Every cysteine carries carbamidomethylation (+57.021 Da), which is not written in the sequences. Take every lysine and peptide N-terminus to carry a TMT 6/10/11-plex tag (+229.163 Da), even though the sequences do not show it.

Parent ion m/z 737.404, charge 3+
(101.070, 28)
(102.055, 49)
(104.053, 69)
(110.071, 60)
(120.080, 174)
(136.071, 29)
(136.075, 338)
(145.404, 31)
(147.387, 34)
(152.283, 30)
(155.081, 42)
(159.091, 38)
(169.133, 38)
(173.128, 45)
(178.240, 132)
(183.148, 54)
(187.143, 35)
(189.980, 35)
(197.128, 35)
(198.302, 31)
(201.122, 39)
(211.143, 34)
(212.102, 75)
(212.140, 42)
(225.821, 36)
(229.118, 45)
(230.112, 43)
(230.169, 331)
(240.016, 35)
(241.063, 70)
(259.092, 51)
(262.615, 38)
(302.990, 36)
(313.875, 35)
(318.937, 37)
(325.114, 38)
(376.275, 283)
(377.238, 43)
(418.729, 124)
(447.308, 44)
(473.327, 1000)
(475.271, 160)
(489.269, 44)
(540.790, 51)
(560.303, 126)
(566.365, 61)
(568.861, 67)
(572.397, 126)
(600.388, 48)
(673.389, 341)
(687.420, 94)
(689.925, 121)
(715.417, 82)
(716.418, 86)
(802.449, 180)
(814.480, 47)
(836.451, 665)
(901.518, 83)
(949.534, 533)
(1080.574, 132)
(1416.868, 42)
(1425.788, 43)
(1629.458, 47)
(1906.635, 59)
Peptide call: VCALYIMAGTVDDVPK (0.99)
Modifications: only the fixed ones | Explained intensity: 66% | Protein: Malectin domain-containing protein (MLEC, A0ABI7YKU8) | Precursor neutral mass: 2209.190 Da | Order taken from the database: V1-C2, A8-T10
What each peak is:
  104.053 immonium M
  136.075 immonium Y
  169.133 internal VP-CO
  173.128 internal TV-CO
  197.128 internal VP
  201.122 internal TV
  212.102 internal AGT-H2O
  230.112 internal AGT
  230.169 whole tag
  376.275 y1
  473.327 y2
  489.269 b2
  560.303 b3
  572.397 y3
  673.389 b4
  687.420 y4
  802.449 y5
  836.451 b5
  901.518 y6
  949.534 b6
  1080.574 b7

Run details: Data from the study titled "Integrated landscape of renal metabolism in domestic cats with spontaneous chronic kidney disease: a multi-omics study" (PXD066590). The sample was taken from Felis catus. Enzymatic digestion was performed using trypsin. Instrument: Orbitrap Fusion Lumos.